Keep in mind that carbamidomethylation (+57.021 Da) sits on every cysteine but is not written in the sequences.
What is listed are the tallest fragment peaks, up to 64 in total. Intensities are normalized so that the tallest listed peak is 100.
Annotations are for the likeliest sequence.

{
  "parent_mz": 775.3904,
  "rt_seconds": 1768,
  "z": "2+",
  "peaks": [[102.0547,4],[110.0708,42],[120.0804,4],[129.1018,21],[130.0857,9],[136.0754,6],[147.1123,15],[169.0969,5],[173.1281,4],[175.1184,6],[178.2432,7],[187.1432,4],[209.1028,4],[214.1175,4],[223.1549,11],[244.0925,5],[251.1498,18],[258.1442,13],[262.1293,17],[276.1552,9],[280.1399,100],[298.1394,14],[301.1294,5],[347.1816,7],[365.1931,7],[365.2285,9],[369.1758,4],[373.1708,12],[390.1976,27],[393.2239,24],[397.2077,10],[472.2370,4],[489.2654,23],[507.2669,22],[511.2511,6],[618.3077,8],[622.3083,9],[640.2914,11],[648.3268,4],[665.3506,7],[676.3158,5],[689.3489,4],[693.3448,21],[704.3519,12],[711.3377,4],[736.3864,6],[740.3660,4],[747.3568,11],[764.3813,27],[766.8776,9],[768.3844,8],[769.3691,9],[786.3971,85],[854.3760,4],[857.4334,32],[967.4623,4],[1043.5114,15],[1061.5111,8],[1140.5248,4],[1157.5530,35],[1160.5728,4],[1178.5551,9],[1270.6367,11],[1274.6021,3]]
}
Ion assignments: 147.11 y1 | 276.16 y2 | 390.20 y3 | 489.27 y4 | 618.31 y5 | 689.35 y6 | 786.40 y7 | 857.43 y8 | 1043.51 y9 | 1157.55 y10 | 1270.64 y11 | 704.35 y12²⁺ | 280.14 b3 | 393.22 b4 | 507.27 b5 | 693.34 b6 | 764.38 b7 | 1061.51 b10 | 1160.57 b11 | 129.10 y1-H2O | 130.09 y1-NH3 | 258.14 y2-H2O | 373.17 y3-NH3 | 472.24 y4-NH3 | 768.38 y7-H2O | 769.37 y7-NH3 | 1140.52 y10-NH3 | 262.13 b3-H2O | 676.32 b6-NH3 | 747.36 b7-NH3 | 365.23 a4 | 665.35 a6 | 736.39 a7 | 766.88 parent-NH3²⁺ | 169.10 int(AP) | 209.10 int(AH) | 214.12 int(VN) | 223.15 int(HL-CO) | 244.09 int(NE) | 251.15 int(HL) | 298.14 int(PAE) | 301.13 int(NW) | 365.19 int(HLN) | 369.18 int(APAE) | 397.21 int(PAEV) | 511.25 int(PAEVN) | 640.29 int(PAEVNE) | 102.05 immonium E | 110.07 immonium H
Match: AAHLNWAPAEVNEK (prob. 0.99)
Elemental formula: C69H104N20O21
Monoisotopic mass: 1548.7685 Da
Precursor error: -1.4 ppm
Bonds covered: 12 of 13
Measured neutral mass: 1548.766 Da
Termini: one end was not made by the enzyme

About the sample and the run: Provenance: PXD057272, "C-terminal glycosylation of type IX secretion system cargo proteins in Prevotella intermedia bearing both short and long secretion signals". Derived from Prevotella intermedia ATCC 25611 = DSM 20706. Recorded for this sample: strain: ATCC 25611; medium: brain-heart infusion and tryptic soy broth with hemin, vitamin K and cysteine; time: 24 h growth. Digestion enzyme: trypsin. Mass spectrometer: Orbitrap Fusion Lumos.